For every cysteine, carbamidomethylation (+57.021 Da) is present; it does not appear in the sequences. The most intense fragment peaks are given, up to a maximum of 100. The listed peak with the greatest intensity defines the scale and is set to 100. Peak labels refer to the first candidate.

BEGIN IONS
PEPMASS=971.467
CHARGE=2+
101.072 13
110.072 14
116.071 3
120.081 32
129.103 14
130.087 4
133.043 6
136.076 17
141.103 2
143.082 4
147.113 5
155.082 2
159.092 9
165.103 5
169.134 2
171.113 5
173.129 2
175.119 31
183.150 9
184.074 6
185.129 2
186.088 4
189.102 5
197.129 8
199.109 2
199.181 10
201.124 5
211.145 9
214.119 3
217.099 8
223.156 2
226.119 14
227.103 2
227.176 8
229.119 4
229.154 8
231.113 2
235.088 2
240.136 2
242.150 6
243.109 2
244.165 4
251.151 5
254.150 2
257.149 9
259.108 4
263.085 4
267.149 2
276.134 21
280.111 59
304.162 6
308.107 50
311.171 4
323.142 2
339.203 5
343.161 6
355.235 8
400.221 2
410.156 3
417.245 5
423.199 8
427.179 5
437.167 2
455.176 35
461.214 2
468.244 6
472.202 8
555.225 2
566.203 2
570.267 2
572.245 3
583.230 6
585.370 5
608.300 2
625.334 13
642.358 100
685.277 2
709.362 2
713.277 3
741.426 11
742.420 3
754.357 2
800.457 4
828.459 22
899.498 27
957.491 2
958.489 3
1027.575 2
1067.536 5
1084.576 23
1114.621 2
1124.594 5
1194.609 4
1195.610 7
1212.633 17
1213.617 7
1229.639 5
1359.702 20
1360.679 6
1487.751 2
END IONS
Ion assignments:
| m/z | ion |
|---|---|
| 175.119 | y1 +R |
| 304.162 | y2 +E |
| 417.245 | y3 +L |
| 642.358 | y5 +PQ |
| 741.426 | y6 +V |
| 828.459 | y7 +S |
| 899.498 | y8 +A |
| 1084.576 | y10 +NA |
| 1212.633 | y11 +Q |
| 1359.702 | y12 +F |
| 1487.751 | y13 +Q |
| 308.107 | b2 +CF |
| 455.176 | b3 +F |
| 583.230 | b4 +Q |
| 400.221 | y3-NH3 |
| 625.334 | y5-NH3 |
| 1195.610 | y11-NH3 |
| 437.167 | b3-H2O |
| 566.203 | b4-NH3 |
| 713.277 | b5-NH3 |
| 133.043 | a1 |
| 280.111 | a2 |
| 427.179 | a3 |
| 143.082 | int. AA |
| 169.134 | int. VP-CO |
| 186.088 | int. NA |
| 197.129 | int. VP |
| 226.119 | int. PQ |
| 242.150 | int. QL |
| 243.109 | int. QN |
| 276.134 | int. FQ |
| 339.203 | int. PQL |
| 461.214 | int. FQNA |
| 468.244 | int. PQLE |
| 101.072 | imm. Q |
| 120.081 | imm. F |
Best match: CFFQFQNAASVPQLER
Chance of being right: 0.99
Next best: -
Calculated monoisotopic mass: 1940.9203 Da
Explained intensity: 65%
Bonds covered: 12 of 15
Taxon: Neurospora crassa
Measured neutral mass: 1940.919 Da
Residues the ladder does not order: C1-F2, N7-A8, P12-Q13

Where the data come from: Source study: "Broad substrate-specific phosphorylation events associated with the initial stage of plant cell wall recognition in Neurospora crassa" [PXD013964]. This one is from Neurospora crassa. The sample: strain: FGSC 2489; genotype: wild type; medium: Vogel's salts, pre-grown on 2% sucrose; treatment: D-galacturonic acid + L-rhamnose; dose: 1 mM each; time: 2 minute. Proteins were proteolysed with trypsin. The mass spectrometer used for acquisition was Q Exactive.